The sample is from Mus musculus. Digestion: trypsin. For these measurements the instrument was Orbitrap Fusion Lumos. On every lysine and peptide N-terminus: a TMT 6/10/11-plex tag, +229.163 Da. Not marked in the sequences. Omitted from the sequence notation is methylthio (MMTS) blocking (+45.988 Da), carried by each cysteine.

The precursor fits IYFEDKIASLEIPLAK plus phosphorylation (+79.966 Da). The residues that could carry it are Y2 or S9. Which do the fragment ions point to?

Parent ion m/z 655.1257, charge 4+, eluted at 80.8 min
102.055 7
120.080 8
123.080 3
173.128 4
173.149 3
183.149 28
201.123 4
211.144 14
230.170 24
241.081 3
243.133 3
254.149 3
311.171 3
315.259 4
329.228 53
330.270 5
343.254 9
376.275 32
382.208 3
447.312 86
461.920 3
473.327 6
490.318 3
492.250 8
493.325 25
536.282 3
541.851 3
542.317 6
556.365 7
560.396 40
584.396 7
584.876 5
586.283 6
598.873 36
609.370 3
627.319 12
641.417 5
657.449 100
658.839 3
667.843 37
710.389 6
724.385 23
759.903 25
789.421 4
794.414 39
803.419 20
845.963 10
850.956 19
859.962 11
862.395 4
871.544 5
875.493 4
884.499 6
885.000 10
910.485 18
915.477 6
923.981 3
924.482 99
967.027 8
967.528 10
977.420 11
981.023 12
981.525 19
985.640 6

It is Y2, and not S9, that fits b6++ at 667.843, b7++ at 724.385 and b8++ at 759.903. It is on Y2, making the peptide IY(ph)FEDKIASLEIPLAK.

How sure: very high, 99%
Marked peaks:
376.275: y1
447.312: y2
560.396: y3
657.449: y4
329.228: y4++
343.254: b1
586.283: b2
862.395: b4
977.420: b5
667.843: b6++
724.385: b7++
759.903: b8++
803.419: b9++
859.962: b10++
924.482: b11++
981.023: b12++
658.839: b6-H2O++
794.414: b9-H2O++
850.956: b10-H2O++
915.477: b11-H2O++
315.259: a1
173.128: int(SL-CO)
183.149: int(IP-CO)
201.123: int(SL)
211.144: int(IP)
243.133: int(LE)
102.055: imm(E)
120.080: imm(F)
230.170: cleaved tag
981.525: b12++ isotope